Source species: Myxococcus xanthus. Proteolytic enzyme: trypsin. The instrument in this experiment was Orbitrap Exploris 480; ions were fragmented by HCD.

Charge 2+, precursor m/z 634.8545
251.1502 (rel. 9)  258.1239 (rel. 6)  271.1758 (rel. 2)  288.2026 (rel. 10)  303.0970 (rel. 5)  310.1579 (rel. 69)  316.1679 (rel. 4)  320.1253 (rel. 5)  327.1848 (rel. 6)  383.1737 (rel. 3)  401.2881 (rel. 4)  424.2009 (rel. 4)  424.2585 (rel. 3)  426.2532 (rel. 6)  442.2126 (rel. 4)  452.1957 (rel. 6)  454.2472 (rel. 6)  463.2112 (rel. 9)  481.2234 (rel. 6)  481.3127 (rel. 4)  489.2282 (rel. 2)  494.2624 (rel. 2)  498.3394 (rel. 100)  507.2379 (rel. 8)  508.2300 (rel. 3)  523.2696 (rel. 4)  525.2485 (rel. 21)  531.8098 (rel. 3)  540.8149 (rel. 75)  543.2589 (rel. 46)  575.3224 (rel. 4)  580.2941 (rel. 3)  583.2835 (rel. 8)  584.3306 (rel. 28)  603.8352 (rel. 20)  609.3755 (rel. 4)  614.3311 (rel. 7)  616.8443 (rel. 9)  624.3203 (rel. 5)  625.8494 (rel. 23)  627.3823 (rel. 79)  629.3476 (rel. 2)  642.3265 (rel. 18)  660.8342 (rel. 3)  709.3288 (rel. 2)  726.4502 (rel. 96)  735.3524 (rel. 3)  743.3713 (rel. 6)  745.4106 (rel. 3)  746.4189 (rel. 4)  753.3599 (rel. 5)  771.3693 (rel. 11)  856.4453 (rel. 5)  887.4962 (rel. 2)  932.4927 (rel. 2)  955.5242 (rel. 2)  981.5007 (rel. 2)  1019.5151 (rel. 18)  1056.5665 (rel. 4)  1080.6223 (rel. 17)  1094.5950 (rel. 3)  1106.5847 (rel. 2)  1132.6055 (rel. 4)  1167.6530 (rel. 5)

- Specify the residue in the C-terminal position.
  Arginine, symbol R.

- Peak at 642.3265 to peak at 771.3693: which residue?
  Peak-to-peak difference 129.0428; matches glutamate (E), residue mass 129.0426.

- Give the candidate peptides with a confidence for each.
  TSK[Biotin]VEPLIR
Reliability: fairly confident, 90%
Alternative assignments: none in contention

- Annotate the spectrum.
  271.1758 (y2-NH3), 288.2026 (y2), 401.2881 (y3), 424.2009 (int(SK[Biotin]-H2O)), 426.2532 (int(K[Biotin]V-CO)), 442.2126 (int(SK[Biotin])), 454.2472 (int(K[Biotin]V)), 481.3127 (y4-NH3), 498.3394 (y4), 525.2485 (b3-H2O), 531.8098 (y7-H2O 2+), 540.8149 (y7 2+), 543.2589 (b3), 575.3224 (y8-H2O 2+), 584.3306 (y8 2+), 609.3755 (y5-H2O), 614.3311 (a4), 624.3203 (b4-H2O), 625.8494 (precursor-H2O 2+), 627.3823 (y5), 642.3265 (b4), 726.4502 (y6), 743.3713 (a5), 753.3599 (b5-H2O), 771.3693 (b5), 981.5007 (b7), 1080.6223 (y7), 1094.5950 (b8), 1167.6530 (y8)

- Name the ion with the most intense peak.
  The peak at m/z 498.3394 is assigned to y4, which represents the last 4 residues (PLIR), charge 1+.

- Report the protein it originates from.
  UTP--glucose-1-phosphate uridylyltransferase (BHS09_07035, A0AAE6KR11), residues 5 to 13; the same sequence is also encoded elsewhere (other genes: 1).

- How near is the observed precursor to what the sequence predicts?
  m/z (calc) = 634.8552; error = -1.1 ppm.

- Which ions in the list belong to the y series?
  y2, y3, y4, y5, y6, y7 and y8.